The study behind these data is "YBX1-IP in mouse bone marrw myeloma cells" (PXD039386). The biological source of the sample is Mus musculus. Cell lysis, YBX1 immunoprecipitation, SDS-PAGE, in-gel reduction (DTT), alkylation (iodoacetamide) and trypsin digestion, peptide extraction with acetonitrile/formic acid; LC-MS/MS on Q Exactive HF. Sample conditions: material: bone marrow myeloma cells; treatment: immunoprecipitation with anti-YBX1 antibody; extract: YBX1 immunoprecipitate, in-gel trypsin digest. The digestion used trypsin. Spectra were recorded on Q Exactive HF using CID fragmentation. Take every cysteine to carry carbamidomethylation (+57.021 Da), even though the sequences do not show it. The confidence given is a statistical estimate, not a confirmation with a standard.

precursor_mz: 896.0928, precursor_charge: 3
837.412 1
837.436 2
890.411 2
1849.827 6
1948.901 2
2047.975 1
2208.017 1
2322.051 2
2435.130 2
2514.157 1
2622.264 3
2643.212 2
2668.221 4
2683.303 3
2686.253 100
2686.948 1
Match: AT[Dehydrated]PLNCVVPLGSPLNHGCGTM[Oxidation]YSSR (35%); else other (65%)
Observed mass: 2685.257 Da
Annotation:
837.436,b8
890.411,precursor-NH3^3
1849.827,y17
1948.901,y18
2047.975,y19
2208.017,y20
2322.051,y21
2435.130,y22
2514.157,y23-H2O
2686.253,precursor